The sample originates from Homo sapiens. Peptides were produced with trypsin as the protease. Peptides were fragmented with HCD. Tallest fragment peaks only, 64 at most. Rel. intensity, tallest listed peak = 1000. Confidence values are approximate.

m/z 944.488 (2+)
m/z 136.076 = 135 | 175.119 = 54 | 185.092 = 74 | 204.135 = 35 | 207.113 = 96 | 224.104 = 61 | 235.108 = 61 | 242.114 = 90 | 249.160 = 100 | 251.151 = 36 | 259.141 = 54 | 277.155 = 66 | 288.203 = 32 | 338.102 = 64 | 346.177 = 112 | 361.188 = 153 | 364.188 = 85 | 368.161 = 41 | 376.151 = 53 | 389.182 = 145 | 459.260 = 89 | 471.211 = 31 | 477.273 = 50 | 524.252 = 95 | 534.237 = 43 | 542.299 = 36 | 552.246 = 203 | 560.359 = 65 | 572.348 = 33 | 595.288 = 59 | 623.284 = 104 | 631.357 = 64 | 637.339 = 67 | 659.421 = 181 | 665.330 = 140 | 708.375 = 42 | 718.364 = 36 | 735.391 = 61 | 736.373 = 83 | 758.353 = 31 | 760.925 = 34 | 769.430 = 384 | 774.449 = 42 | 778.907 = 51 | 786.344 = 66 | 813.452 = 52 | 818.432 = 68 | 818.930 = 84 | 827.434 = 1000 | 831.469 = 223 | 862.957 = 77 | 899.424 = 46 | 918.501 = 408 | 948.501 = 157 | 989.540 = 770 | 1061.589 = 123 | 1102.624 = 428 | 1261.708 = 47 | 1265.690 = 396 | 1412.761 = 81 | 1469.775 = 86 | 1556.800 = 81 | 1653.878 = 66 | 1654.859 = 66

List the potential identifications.
YAPSGFYIASGDVSGKLR
Certainty: 0.99
Not ruled out: -

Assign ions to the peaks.
175.119 -> y(1) +R, 288.203 -> y(2) +L, 659.421 -> y(6), 774.449 -> y(7) +D, 831.469 -> y(8) +G, 918.501 -> y(9) +S, 989.540 -> y(10) +A, 1102.624 -> y(11) +I, 1265.690 -> y(12) +Y, 1412.761 -> y(13) +F, 1469.775 -> y(14) +G, 735.391 -> y(14)²⁺, 1556.800 -> y(15) +S, 778.907 -> y(15)²⁺, 827.434 -> y(16)²⁺ +P, 862.957 -> y(17)²⁺ +A, 235.108 -> b(2) +YA, 623.284 -> b(6), 786.344 -> b(7) +Y, 899.424 -> b(8) +I, 813.452 -> y(8)-H2O, 818.432 -> y(16)-H2O²⁺, 207.113 -> a(2), 595.288 -> a(6), 758.353 -> a(7), 185.092 -> int(PS), 224.104 -> int(PSG-H2O), 242.114 -> int(PSG), 249.160 -> int(YI-CO), 277.155 -> int(YI), 368.161 -> int(GFY), 389.182 -> int(PSGF), 552.246 -> int(PSGFY), 665.330 -> int(PSGFYI), 136.076 -> immonium Y, 818.930 -> y(16)-H2O²⁺ 13C